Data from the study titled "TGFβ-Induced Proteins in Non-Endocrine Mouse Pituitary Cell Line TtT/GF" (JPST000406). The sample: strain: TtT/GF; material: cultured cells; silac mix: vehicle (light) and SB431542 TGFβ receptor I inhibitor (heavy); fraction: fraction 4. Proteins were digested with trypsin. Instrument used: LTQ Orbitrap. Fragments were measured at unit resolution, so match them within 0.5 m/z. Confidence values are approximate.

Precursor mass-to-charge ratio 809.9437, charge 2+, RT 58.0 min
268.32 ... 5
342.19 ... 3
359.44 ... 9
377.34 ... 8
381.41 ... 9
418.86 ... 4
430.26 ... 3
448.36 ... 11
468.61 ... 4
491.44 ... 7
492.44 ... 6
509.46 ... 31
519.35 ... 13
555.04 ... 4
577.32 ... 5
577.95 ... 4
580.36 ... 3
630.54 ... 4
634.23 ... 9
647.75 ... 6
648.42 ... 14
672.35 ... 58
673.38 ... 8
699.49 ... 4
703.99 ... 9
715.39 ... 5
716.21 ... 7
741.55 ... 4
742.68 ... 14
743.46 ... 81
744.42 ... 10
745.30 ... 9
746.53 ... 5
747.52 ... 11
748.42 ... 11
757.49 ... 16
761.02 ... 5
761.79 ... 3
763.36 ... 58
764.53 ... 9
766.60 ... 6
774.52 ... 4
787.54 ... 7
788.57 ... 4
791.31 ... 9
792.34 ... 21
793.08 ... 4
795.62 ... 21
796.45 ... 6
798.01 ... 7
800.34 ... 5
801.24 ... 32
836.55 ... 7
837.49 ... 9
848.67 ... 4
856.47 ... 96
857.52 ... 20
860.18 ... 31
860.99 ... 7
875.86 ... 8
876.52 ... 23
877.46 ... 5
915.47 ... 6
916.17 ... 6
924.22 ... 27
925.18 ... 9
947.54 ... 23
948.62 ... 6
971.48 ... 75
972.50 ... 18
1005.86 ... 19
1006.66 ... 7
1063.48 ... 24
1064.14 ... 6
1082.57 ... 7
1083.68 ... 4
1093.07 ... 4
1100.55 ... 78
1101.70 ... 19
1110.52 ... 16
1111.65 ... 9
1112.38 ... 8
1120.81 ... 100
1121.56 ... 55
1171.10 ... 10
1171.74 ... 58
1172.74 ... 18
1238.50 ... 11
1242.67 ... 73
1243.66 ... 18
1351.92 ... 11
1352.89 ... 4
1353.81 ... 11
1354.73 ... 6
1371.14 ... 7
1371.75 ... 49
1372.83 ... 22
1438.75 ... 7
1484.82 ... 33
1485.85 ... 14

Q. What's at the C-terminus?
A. R, that is, arginine.

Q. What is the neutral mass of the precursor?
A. (m/z − 1.00728) × 2 = 1617.873 Da.

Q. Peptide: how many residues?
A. The peptide has 14 residues.

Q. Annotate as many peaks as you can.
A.
268.32 y2+ +SR[Label:13C(6)]
381.41 y3+ +L
509.46 y4+ +Q
672.35 y5+ +Y
743.46 y6+ +A
856.47 y7+ +I
971.48 y8+ +D
1100.55 y9+ +E
1171.74 y10+ +A
1242.67 y11+ +A
1371.75 y12+ +E
1484.82 y13+ +L
377.34 b3+ +K[Label:13C(6)]LE
448.36 b4+ +A
519.35 b5+ +A
648.42 b6+ +E
763.36 b7+ +D
876.52 b8+ +I
947.54 b9+ +A
1110.52 b10+ +Y
1438.75 b13+ +QLS
430.26 b4-H2O+
801.24 precursor-H2O++
673.38 y5+ M+1
744.42 y6+ M+1
764.53 b7+ M+1
857.52 y7+ M+1
877.46 b8+ M+1
948.62 b9+ M+1
972.50 y8+ M+1
1101.70 y9+ M+1
1111.65 b10+ M+1
1172.74 y10+ M+1
1243.66 y11+ M+1
1372.83 y12+ M+1
1485.85 y13+ M+1

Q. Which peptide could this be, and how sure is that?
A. K[Label:13C(6)]LEAAEDIAYQLSR[Label:13C(6)] (99%)

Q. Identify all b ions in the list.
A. b3, b4, b5, b6, b7, b8, b9, b10 and b13.

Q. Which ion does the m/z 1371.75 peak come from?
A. The peak at m/z 1371.75 comes from y12+, that is, the last 12 residues (EAAEDIAYQLSR), charge 1+.

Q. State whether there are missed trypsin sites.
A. The peptide contains none.